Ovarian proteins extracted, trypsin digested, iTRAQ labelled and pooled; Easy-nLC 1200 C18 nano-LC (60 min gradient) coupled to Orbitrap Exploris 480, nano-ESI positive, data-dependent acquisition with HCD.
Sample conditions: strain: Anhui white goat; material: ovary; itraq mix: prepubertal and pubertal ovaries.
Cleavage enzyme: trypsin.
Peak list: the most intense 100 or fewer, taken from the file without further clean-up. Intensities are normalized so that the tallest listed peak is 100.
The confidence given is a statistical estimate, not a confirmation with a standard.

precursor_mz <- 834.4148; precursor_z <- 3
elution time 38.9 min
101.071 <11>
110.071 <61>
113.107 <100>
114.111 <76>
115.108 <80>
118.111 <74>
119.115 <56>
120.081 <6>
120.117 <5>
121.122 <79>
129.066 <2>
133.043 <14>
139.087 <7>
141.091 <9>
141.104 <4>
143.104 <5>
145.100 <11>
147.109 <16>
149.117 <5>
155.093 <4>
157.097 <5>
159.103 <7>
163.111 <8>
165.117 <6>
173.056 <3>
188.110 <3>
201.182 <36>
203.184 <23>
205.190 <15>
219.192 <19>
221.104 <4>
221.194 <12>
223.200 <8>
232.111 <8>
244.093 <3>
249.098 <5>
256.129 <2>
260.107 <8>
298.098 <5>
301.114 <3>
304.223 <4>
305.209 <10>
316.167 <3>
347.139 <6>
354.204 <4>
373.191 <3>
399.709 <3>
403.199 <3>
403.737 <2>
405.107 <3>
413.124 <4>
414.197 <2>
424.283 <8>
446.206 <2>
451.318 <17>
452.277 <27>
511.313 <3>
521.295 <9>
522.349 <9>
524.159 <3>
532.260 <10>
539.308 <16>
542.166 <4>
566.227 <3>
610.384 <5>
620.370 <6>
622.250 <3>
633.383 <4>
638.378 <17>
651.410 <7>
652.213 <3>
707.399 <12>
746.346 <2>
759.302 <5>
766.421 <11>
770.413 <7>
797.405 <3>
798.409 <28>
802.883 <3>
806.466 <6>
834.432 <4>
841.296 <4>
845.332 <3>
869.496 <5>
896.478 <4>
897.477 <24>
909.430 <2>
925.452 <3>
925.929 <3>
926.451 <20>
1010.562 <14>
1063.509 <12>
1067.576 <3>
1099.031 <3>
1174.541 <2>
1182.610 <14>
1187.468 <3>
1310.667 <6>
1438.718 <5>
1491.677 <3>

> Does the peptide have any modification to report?
Yes, this peptide has an iTRAQ 8-plex tag on the N-terminus, carbamidomethylation on C4, carbamidomethylation on C12 and an iTRAQ 8-plex tag on K16.

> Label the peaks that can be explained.
451.32 (y1 +K[iTRAQ8plex]), 522.35 (y2 +A), 766.42 (y4 +DE), 926.45 (y5 +C[Carbamidomethyl]), 1063.51 (y6 +H), 532.26 (y6^2), 1491.68 (y10), 746.35 (y10^2), 802.88 (y11^2 +L), 452.28 (b1 +[iTRAQ8plex]-F), 539.31 (b2 +S), 638.38 (b3 +V), 798.41 (b4 +C[Carbamidomethyl]), 897.48 (b5 +V), 1010.56 (b6 +L), 1067.58 (b7 +G), 1182.61 (b8 +D), 1310.67 (b9 +Q), 1438.72 (b10 +Q), 925.93 (b13^2 +HC[Carbamidomethyl]D), 633.38 (y3-H2O), 909.43 (y5-NH3), 1174.54 (y7-NH3), 521.30 (b2-H2O), 620.37 (b3-H2O), 424.28 (a1), 511.31 (a2), 610.38 (a3), 770.41 (a4), 173.06 (GD internal), 232.11 (VC[Carbamidomethyl]-CO internal), 244.09 (DQ internal), 260.11 (VC[Carbamidomethyl] internal), 298.10 (HC[Carbamidomethyl] internal), 301.11 (GDQ internal), 347.14 (SVC[Carbamidomethyl] internal), 373.19 (C[Carbamidomethyl]VL internal), 405.11 (C[Carbamidomethyl]DE internal), 413.12 (HC[Carbamidomethyl]D internal), 414.20 (LGDQ internal), 446.21 (SVC[Carbamidomethyl]V internal), 542.17 (HC[Carbamidomethyl]DE internal), 101.07 (immonium Q), 110.07 (immonium H), 133.04 (immonium C(cam)), 305.21 (tag ion), 113.11 (tag reporter), 114.11 (tag reporter), 115.11 (tag reporter), 118.11 (tag reporter), 119.12 (tag reporter), 120.12 (tag reporter), 121.12 (tag reporter)

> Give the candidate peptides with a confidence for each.
[iTRAQ8plex]-FSVC[Carbamidomethyl]VLGDQQHC[Carbamidomethyl]DEAK[iTRAQ8plex]
Certainty: 99%

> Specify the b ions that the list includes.
b1, b2, b3, b4, b5, b6, b7, b8, b9, b10 and b13.

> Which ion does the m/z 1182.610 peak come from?
Identity of m/z 1182.610: b8 - the first 8 residues (FSVCVLGD), charge 1+.

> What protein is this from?
Ribosomal protein (A0A452E2Z1), residues 63 to 78 (shared; other genes: 3).

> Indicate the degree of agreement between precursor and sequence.
Theory gives m/z 834.4173; the error is then -3.0 ppm.